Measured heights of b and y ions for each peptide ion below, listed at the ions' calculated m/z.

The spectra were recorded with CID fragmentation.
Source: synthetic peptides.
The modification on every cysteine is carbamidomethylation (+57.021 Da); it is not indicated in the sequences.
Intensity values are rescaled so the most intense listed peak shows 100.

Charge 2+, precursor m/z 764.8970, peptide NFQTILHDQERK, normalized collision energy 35
262.119 <5> "b2"
303.214 <15> "y2"
390.177 <14> "b3"
432.257 <14> "y3"
463.246 <2> "y7²⁺"
485.243 <2> "b8²⁺"
491.225 <17> "b4"
549.272 <1> "b9²⁺"
560.315 <72> "y4"
570.312 <16> "y9²⁺"
604.309 <13> "b5"
613.794 <2> "b10²⁺"
634.341 <39> "y10²⁺"
675.342 <52> "y5"
691.844 <74> "b11²⁺"
707.875 <33> "y11²⁺"
717.393 <18> "b6"
812.401 <79> "y6"
854.452 <27> "b7"
925.485 <100> "y7"
969.479 <57> "b8"
1038.569 <33> "y8"
1097.537 <5> "b9"
1139.617 <40> "y9"
1226.580 <19> "b10"
1267.675 <9> "y10"
1382.681 <3> "b11"
1414.744 <1> "y11"

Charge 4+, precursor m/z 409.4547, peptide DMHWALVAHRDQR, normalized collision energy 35
152.092 <1> "y2²⁺"
175.119 <1> "y1"
192.107 <1> "y4³⁺"
237.793 <2> "y5³⁺"
247.075 <2> "b2"
261.472 <8> "y6³⁺"
285.610 <1> "b4²⁺"
287.656 <2> "y4²⁺"
294.495 <23> "y7³⁺"
303.178 <34> "y2"
321.129 <4> "b5²⁺"
332.190 <14> "y8³⁺"
355.869 <1> "y9³⁺"
356.186 <21> "y5²⁺"
377.671 <7> "b6²⁺"
384.134 <3> "b3"
391.704 <79> "y6²⁺"
417.895 <3> "y10³⁺"
418.204 <3> "y3"
427.205 <4> "b7²⁺"
441.239 <100> "y7²⁺"
444.880 <7> "b11³⁺"
462.723 <1> "b8²⁺"
463.581 <52> "y11³⁺"
487.567 <1> "b12³⁺"
497.781 <19> "y8²⁺"
507.261 <7> "y12³⁺"
531.253 <1> "b9²⁺"
533.299 <5> "y9²⁺"
570.213 <2> "b4"
609.303 <1> "b10²⁺"
626.339 <3> "y10²⁺"
641.250 <24> "b5"
711.365 <1> "y5"
754.334 <20> "b6"
760.389 <1> "y12²⁺"
782.402 <1> "y6"
853.403 <2> "b7"
881.470 <1> "y7"
924.440 <1> "b8"

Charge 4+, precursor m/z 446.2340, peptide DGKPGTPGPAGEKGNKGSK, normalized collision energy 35
140.425 <1> "y4³⁺"
146.087 <1> "y3²⁺"
147.113 <1> "y1"
173.056 <1> "b2"
197.447 <1> "y6³⁺"
228.116 <1> "b5²⁺"
234.145 <1> "y2"
240.145 <1> "y7³⁺"
267.156 <1> "y5²⁺"
278.640 <7> "b6²⁺"
283.159 <1> "y8³⁺"
291.166 <1> "y3"
295.666 <1> "y6²⁺"
301.151 <1> "b3"
302.166 <1> "y9³⁺"
325.845 <1> "y10³⁺"
327.166 <2> "b7²⁺"
355.677 <8> "b8²⁺"
358.196 <28> "y11³⁺"
359.714 <3> "y7²⁺"
377.204 <1> "y12³⁺"
398.203 <1> "b4"
409.554 <100> "y13³⁺"
419.261 <1> "y4"
424.235 <1> "y8²⁺"
439.722 <1> "b10²⁺"
452.746 <3> "y9²⁺"
455.225 <1> "b5"
462.244 <1> "y15³⁺"
488.265 <7> "y10²⁺"
494.595 <5> "y16³⁺"
516.930 <1> "b17³⁺"
532.754 <1> "b12²⁺"
533.304 <1> "y5"
536.791 <29> "y11²⁺"
537.293 <29> "y17³⁺"
545.941 <3> "b18³⁺"
556.273 <24> "b6"
556.301 <24> "y18³⁺"
565.302 <19> "y12²⁺"
590.326 <1> "y6"
613.828 <22> "y13²⁺"
653.325 <1> "b7"
664.352 <1> "y14²⁺"
710.347 <3> "b8"
718.421 <1> "y7"
741.389 <1> "y16²⁺"
746.381 <1> "b16²⁺"
904.485 <1> "y9"
1064.501 <1> "b12"

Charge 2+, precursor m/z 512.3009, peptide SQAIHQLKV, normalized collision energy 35
216.098 <43> "b2"
244.166 <1> "y4²⁺"
246.181 <19> "y2"
269.143 <1> "b5²⁺"
287.135 <40> "b3"
312.695 <3> "y5²⁺"
333.172 <1> "b6²⁺"
359.265 <8> "y3"
369.237 <1> "y6²⁺"
389.714 <1> "b7²⁺"
400.219 <10> "b4"
404.756 <14> "y7²⁺"
453.761 <39> "b8²⁺"
468.785 <10> "y8²⁺"
487.324 <18> "y4"
537.278 <15> "b5"
624.383 <54> "y5"
665.337 <17> "b6"
737.467 <26> "y6"
778.421 <100> "b7"
808.504 <64> "y7"
906.516 <3> "b8"
936.562 <1> "y8"

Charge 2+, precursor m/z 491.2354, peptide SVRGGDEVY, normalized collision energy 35
182.081 <42> "y1"
187.108 <1> "b2"
229.130 <1> "b5²⁺"
281.150 <5> "y2"
286.643 <1> "b6²⁺"
343.209 <3> "b3"
351.164 <2> "b7²⁺"
398.185 <1> "y7²⁺"
400.698 <37> "b8²⁺"
410.192 <1> "y3"
457.252 <1> "b5"
525.219 <1> "y4"
572.279 <2> "b6"
582.241 <1> "y5"
639.262 <2> "y6"
701.321 <13> "b7"
795.363 <3> "y7"
800.390 <100> "b8"

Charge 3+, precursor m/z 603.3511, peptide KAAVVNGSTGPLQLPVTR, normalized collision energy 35
175.119 <2> "y1"
188.121 <1> "y3²⁺"
200.139 <1> "b2"
235.160 <1> "b5²⁺"
236.648 <6> "y4²⁺"
271.176 <1> "b3"
276.167 <5> "y2"
292.182 <1> "b6²⁺"
293.190 <3> "y5²⁺"
357.219 <5> "y6²⁺"
364.208 <2> "b8²⁺"
370.245 <9> "b4"
375.235 <3> "y3"
414.732 <3> "b9²⁺"
443.243 <6> "b10²⁺"
462.287 <33> "y8²⁺"
469.313 <10> "b5"
472.288 <100> "y4"
490.798 <21> "y9²⁺"
491.769 <12> "b11²⁺"
541.322 <11> "y10²⁺"
548.311 <31> "b12²⁺"
583.356 <17> "b6"
585.372 <76> "y5"
612.341 <21> "b13²⁺"
613.349 <9> "y12²⁺"
640.378 <6> "b7"
668.883 <96> "b14²⁺"
670.370 <26> "y13²⁺"
713.430 <40> "y6"
717.409 <6> "b15²⁺"
719.904 <15> "y14²⁺"
727.410 <13> "b8"
766.943 <15> "b16²⁺"
769.438 <5> "y15²⁺"
817.467 <9> "b17²⁺"
826.515 <5> "y7"
828.457 <12> "b9"
840.476 <24> "y17²⁺"
885.479 <17> "b10"
923.567 <13> "y8"
980.589 <4> "y9"
982.532 <1> "b11"
1081.636 <1> "y10"
1095.616 <4> "b12"
1168.668 <1> "y11"
1223.674 <1> "b13"
1225.690 <1> "y12"
1336.758 <2> "b14"
1339.733 <1> "y13"

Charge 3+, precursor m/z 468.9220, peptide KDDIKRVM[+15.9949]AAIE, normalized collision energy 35
148.060 <14> "y1"
180.082 <1> "b3²⁺"
244.129 <1> "b2"
261.145 <5> "y2"
332.182 <1> "y3"
359.156 <5> "b3"
378.722 <1> "b6²⁺"
403.215 <1> "y7²⁺"
403.219 <1> "y4"
428.256 <1> "b7²⁺"
472.240 <1> "b4"
501.774 <2> "b8²⁺"
523.805 <7> "y9²⁺"
537.292 <2> "b9²⁺"
550.254 <1> "y5"
572.811 <28> "b10²⁺"
581.318 <1> "y10²⁺"
600.335 <1> "b5"
629.353 <100> "b11²⁺"
638.832 <8> "y11²⁺"
649.323 <1> "y6"
756.436 <1> "b6"
805.424 <1> "y7"
855.505 <1> "b7"
933.519 <1> "y8"
1002.540 <1> "b8"
1073.577 <1> "b9"

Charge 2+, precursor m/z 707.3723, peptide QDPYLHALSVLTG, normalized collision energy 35
244.093 <8> "b2"
290.171 <12> "y3"
341.146 <1> "b3"
389.239 <2> "y4"
399.229 <2> "y8²⁺"
413.198 <1> "b7²⁺"
455.771 <1> "y9²⁺"
476.271 <6> "y5"
504.209 <9> "b4"
513.256 <7> "b9²⁺"
537.303 <3> "y10²⁺"
562.790 <31> "b10²⁺"
585.830 <9> "y11²⁺"
589.356 <5> "y6"
617.293 <8> "b5"
619.332 <53> "b11²⁺"
643.343 <7> "y12²⁺"
660.393 <52> "y7"
669.856 <100> "b12²⁺"
754.352 <3> "b6"
797.452 <6> "y8"
825.389 <5> "b7"
910.536 <1> "y9"
938.473 <19> "b8"
1025.505 <7> "b9"
1073.599 <1> "y10"
1124.573 <42> "b10"
1170.652 <19> "y11"
1237.658 <11> "b11"
1285.679 <1> "y12"
1338.705 <1> "b12"

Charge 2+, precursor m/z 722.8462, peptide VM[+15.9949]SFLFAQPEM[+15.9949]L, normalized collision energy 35
247.111 <1> "b2"
279.137 <3> "y2"
334.143 <1> "b3"
408.180 <1> "y3"
481.212 <2> "b4"
505.233 <100> "y4"
594.296 <14> "b5"
633.291 <28> "y5"
704.328 <28> "y6"
741.364 <13> "b6"
812.401 <26> "b7"
851.397 <21> "y7"
940.460 <91> "b8"
964.481 <5> "y8"
1037.512 <1> "b9"
1111.549 <1> "y9"
1166.555 <3> "b10"
1198.581 <1> "y10"
1313.590 <1> "b11"

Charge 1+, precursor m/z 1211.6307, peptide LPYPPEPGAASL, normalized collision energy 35
471.260 <1> "b4"
515.282 <14> "y6"
644.325 <1> "y7"
697.356 <12> "b6"
741.378 <3> "y8"
794.408 <1> "b7"
838.430 <100> "y9"
851.430 <1> "b8"
922.467 <5> "b9"
993.504 <6> "b10"
1001.494 <11> "y10"
1080.536 <5> "b11"
1098.547 <4> "y11"

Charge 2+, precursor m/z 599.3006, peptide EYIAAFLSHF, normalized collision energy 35
166.086 <1> "y1"
293.113 <16> "b2"
303.145 <16> "y2"
325.668 <1> "y5²⁺"
361.187 <1> "y6²⁺"
390.177 <41> "y3"
396.706 <2> "y7²⁺"
406.197 <11> "b3"
453.248 <10> "y8²⁺"
477.234 <7> "b4"
503.261 <89> "y4"
516.761 <24> "b9²⁺"
534.779 <1> "y9²⁺"
548.271 <14> "b5"
650.330 <100> "y5"
695.340 <9> "b6"
721.367 <51> "y6"
792.404 <52> "y7"
808.424 <9> "b7"
895.456 <8> "b8"
905.488 <21> "y8"
1032.515 <15> "b9"
1068.551 <1> "y9"

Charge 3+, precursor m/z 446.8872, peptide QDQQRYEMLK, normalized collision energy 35
147.113 <19> "y1"
244.093 <17> "b2"
260.197 <6> "y2"
328.659 <2> "b5²⁺"
342.175 <9> "y5²⁺"
372.151 <12> "b3"
391.237 <30> "y3"
420.226 <100> "y6²⁺"
474.712 <3> "b7²⁺"
484.255 <41> "y7²⁺"
500.210 <1> "b4"
520.280 <13> "y4"
540.232 <13> "b8²⁺"
548.284 <29> "y8²⁺"
596.774 <9> "b9²⁺"
605.798 <22> "y9²⁺"
656.311 <1> "b5"
683.343 <15> "y5"
948.417 <1> "b7"

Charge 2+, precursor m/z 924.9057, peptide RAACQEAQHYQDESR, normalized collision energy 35
262.151 <8> "y2"
299.183 <1> "b3"
391.194 <46> "y3"
394.179 <1> "b7²⁺"
459.213 <2> "b4"
467.704 <1> "y7²⁺"
506.221 <7> "y4"
526.738 <6> "b9²⁺"
587.272 <4> "b5"
608.270 <6> "b10²⁺"
634.279 <3> "y5"
672.299 <12> "b11²⁺"
716.314 <35> "b6"
729.813 <23> "b12²⁺"
787.352 <9> "b7"
794.334 <16> "b13²⁺"
797.342 <11> "y6"
811.337 <3> "y13²⁺"
837.850 <11> "b14²⁺"
846.855 <9> "y14²⁺"
915.410 <25> "b8"
934.401 <12> "y7"
1052.469 <20> "b9"
1062.460 <5> "y8"
1133.497 <42> "y9"
1215.532 <12> "b10"
1262.540 <5> "y10"
1343.591 <8> "b11"
1390.598 <3> "y11"
1458.618 <100> "b12"
1550.629 <2> "y12"
1587.661 <28> "b13"
1621.666 <4> "y13"
1674.693 <5> "b14"
1692.703 <11> "y14"

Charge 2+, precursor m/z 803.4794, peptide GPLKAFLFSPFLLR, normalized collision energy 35
268.166 <10> "b3"
288.203 <2> "y2"
364.229 <1> "b7²⁺"
396.261 <19> "b4"
401.287 <3> "y3"
440.258 <1> "y7²⁺"
467.298 <21> "b5"
481.279 <1> "b9²⁺"
548.355 <2> "y4"
570.334 <1> "y9²⁺"
603.340 <2> "b11²⁺"
605.853 <1> "y10²⁺"
614.366 <22> "b6"
645.408 <38> "y5"
659.882 <6> "b12²⁺"
669.900 <32> "y11²⁺"
716.424 <4> "b13²⁺"
726.442 <8> "y12²⁺"
727.450 <68> "b7"
732.440 <71> "y6"
774.969 <8> "y13²⁺"
874.519 <46> "b8"
879.509 <100> "y7"
961.551 <24> "b9"
992.593 <57> "y8"
1058.603 <1> "b10"
1139.661 <79> "y9"
1205.672 <2> "b11"
1210.698 <72> "y10"
1318.756 <4> "b12"
1338.793 <5> "y11"
1431.840 <5> "b13"
1451.877 <3> "y12"